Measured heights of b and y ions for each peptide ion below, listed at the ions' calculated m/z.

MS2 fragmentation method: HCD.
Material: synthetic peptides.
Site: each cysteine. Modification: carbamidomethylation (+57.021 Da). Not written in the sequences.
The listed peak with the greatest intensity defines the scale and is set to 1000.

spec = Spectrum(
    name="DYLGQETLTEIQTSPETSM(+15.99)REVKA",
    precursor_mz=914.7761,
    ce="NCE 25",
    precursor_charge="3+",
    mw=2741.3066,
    moz=np.array([218.150, 279.098, 392.182, 449.203, 577.262, 582.290, 676.330, 706.304, 740.359, 796.901, 861.422, 911.946, 968.488, 1019.012, 1083.533, 1147.563, 1163.573, 1176.073, 1232.615]),
    ab=np.array([74, 704, 259, 111, 74, 74, 37, 74, 74, 111, 185, 481, 296, 519, 667, 222, 74, 1000, 148]),
    label=["y2", "b2", "b3", "b4", "b5", "y10²⁺", "y12²⁺", "b6", "y13²⁺", "y14²⁺", "y15²⁺", "y16²⁺", "y17²⁺", "y18²⁺", "y19²⁺", "y20²⁺", "y10", "y21²⁺", "y22²⁺"]
)

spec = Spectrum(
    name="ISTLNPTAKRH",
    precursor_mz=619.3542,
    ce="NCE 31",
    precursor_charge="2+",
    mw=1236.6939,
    moz=np.array([156.077, 201.123, 302.171, 312.178, 355.209, 412.230, 415.255, 440.273, 468.772, 511.310, 519.296, 529.298, 541.819, 562.812, 612.358, 709.410, 823.453, 936.537]),
    ab=np.array([950, 180, 140, 100, 50, 150, 40, 40, 70, 30, 280, 90, 50, 240, 70, 1000, 500, 110]),
    label=["y1", "b2", "b3", "y2", "y6²⁺", "y7²⁺", "b4", "y3", "y8²⁺", "y4", "y9²⁺", "b5", "b10²⁺", "y10²⁺", "y5", "y6", "y7", "y8"]
)

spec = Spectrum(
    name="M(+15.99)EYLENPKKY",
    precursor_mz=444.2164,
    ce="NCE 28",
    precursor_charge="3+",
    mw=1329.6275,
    moz=np.array([182.081, 268.166, 277.085, 310.176, 325.187, 389.708, 438.271, 440.149, 446.250, 527.782, 535.324, 575.284, 592.303, 649.367, 682.275, 778.409, 891.493]),
    ab=np.array([170, 270, 150, 170, 190, 270, 60, 140, 1000, 770, 340, 20, 190, 170, 30, 230, 130]),
    label=["y1", "y4²⁺", "b2", "y2", "y5²⁺", "y6²⁺", "y3", "b3", "y7²⁺", "y8²⁺", "y4", "b9²⁺", "y9²⁺", "y5", "b5", "y6", "y7"]
)

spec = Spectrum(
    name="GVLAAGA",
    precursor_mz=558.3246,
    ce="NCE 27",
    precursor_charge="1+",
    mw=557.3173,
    moz=np.array([147.076, 218.114, 270.181, 289.151, 341.218, 402.235, 412.255, 469.277]),
    ab=np.array([30, 40, 210, 200, 510, 120, 1000, 420]),
    label=["y2", "y3", "b3", "y4", "b4", "y5", "b5", "b6"]
)

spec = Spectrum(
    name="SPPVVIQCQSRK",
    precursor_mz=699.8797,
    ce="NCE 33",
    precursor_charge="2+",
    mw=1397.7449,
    moz=np.array([147.113, 185.092, 282.145, 303.214, 381.213, 390.246, 460.243, 480.282, 509.777, 518.305, 559.311, 593.366, 607.837, 626.827, 656.364, 678.335, 721.424, 806.394, 919.478, 1018.546, 1117.615, 1214.667]),
    ab=np.array([30, 470, 220, 20, 220, 30, 20, 230, 60, 40, 20, 80, 370, 10, 650, 140, 20, 330, 470, 400, 160, 1000]),
    label=["y1", "b2", "b3", "y2", "b4", "y3", "y7²⁺", "b5", "y8²⁺", "y4", "y9²⁺", "b6", "y10²⁺", "b11²⁺", "y11²⁺", "y5", "b7", "y6", "y7", "y8", "y9", "y10"]
)

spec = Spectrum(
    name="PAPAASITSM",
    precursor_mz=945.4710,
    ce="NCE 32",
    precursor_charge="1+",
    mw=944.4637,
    moz=np.array([169.097, 266.150, 337.187, 338.138, 408.224, 495.256, 608.340, 709.388, 777.381, 848.418]),
    ab=np.array([946, 297, 892, 243, 1000, 676, 216, 135, 946, 162]),
    label=["b2", "b3", "b4", "y3", "b5", "b6", "b7", "b8", "y8", "y9"]
)

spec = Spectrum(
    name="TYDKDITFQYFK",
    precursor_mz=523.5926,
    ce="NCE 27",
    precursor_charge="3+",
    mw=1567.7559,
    moz=np.array([147.113, 265.118, 293.155, 294.181, 312.137, 366.689, 368.679, 380.145, 417.213, 419.203, 457.245, 492.737, 508.240, 556.767, 585.303, 595.316, 623.267, 652.830, 732.372, 734.361, 736.351, 833.419, 837.399, 946.503, 984.467, 1061.530, 1112.526]),
    ab=np.array([170, 260, 30, 220, 40, 180, 20, 40, 80, 100, 430, 20, 40, 20, 520, 190, 260, 1000, 890, 540, 310, 450, 190, 100, 40, 180, 20]),
    label=["y1", "b2", "y4²⁺", "y2", "b5²⁺", "y5²⁺", "b6²⁺", "b3", "y6²⁺", "b7²⁺", "y3", "b8²⁺", "b4", "b9²⁺", "y4", "y9²⁺", "b5", "y10²⁺", "y5", "y11²⁺", "b6", "y6", "b7", "y7", "b8", "y8", "b9"]
)

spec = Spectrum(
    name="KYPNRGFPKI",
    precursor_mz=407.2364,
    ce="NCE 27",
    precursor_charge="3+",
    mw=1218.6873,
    moz=np.array([132.102, 260.197, 292.166, 357.250, 432.230, 464.772, 480.756, 544.804, 546.303, 863.452, 928.536, 960.505]),
    ab=np.array([300, 70, 100, 130, 160, 1000, 160, 120, 370, 70, 20, 110]),
    label=["y1", "y2", "b2", "y3", "b7²⁺", "y8²⁺", "b8²⁺", "b9²⁺", "y9²⁺", "b7", "y8", "b8"]
)

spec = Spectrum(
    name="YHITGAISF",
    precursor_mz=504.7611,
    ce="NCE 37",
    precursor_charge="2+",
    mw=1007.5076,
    moz=np.array([166.086, 253.118, 301.130, 414.214, 515.261, 572.283, 643.320, 756.404]),
    ab=np.array([1000, 420, 570, 290, 30, 70, 320, 30]),
    label=["y1", "y2", "b2", "b3", "b4", "b5", "b6", "b7"]
)

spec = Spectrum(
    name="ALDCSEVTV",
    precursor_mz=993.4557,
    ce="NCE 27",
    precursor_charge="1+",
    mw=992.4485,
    moz=np.array([185.128, 219.134, 300.155, 447.245, 460.186, 534.277, 547.218, 676.261, 694.308, 775.329, 876.377]),
    ab=np.array([50, 30, 130, 20, 220, 20, 240, 970, 40, 1000, 410]),
    label=["b2", "y2", "b3", "y4", "b4", "y5", "b5", "b6", "y6", "b7", "b8"]
)